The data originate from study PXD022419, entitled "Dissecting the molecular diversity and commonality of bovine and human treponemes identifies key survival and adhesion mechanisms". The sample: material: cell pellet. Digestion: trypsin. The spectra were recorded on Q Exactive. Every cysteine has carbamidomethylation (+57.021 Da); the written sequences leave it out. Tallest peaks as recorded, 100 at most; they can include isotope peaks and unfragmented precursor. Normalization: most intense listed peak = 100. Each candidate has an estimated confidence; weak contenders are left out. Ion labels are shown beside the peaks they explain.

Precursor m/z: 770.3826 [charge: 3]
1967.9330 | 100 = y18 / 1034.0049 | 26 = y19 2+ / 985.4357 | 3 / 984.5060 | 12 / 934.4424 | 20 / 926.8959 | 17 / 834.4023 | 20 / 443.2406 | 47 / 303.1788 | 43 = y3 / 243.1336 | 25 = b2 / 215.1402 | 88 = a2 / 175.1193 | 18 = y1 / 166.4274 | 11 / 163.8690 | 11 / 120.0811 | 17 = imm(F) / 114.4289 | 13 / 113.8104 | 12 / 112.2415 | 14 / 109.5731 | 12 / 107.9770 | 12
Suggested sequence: EIVTEATATRDDETVIFDAGR
Probability correct: 60%